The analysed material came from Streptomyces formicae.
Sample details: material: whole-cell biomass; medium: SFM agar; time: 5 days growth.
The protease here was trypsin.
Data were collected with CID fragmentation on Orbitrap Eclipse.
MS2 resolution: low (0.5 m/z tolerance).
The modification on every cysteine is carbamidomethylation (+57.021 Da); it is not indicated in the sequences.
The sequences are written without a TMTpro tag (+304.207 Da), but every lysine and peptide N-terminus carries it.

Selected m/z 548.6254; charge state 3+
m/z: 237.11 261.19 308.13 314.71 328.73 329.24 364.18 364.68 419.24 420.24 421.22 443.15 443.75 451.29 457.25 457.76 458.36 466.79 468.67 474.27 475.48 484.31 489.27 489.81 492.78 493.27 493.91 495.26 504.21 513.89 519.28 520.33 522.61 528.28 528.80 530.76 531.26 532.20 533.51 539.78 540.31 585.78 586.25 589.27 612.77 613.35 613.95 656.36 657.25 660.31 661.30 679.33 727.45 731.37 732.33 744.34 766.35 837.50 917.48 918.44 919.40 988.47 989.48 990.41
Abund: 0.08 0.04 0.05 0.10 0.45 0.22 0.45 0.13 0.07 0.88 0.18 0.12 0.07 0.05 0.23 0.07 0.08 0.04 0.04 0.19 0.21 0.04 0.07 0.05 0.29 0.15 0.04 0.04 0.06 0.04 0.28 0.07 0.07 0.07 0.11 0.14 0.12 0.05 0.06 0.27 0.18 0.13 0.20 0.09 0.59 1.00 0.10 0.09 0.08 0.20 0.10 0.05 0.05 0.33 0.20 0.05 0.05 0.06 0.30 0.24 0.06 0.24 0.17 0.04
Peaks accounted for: 420.24 b1, 612.77 y10^2+, 364.18 b4^2+, 328.73 b3^2+, 731.37 y6, 917.48 y7, 492.78 b6^2+, 519.28 b2, 988.47 y8, 457.25 b5^2+ or y3-17, 660.31 y5, 732.33 y6 13C, 586.25 b8^2+, 474.27 y3, 421.22 b1 13C, 989.48 y8 13C, 661.30 y5 13C, 656.36 b3, 589.27 y4, 528.28 b7^2+, 520.33 b2 13C, 727.45 b4
Matches:
- DVHAWAADWLR (prob. 99%)
Cleavages seen: 8 of 10
Source protein: Aminopeptidase N (KY5_1979c, A0A291Q691)
Location: 434-444
Measured neutral mass: 1642.854 Da
Order taken from the database: W9-R11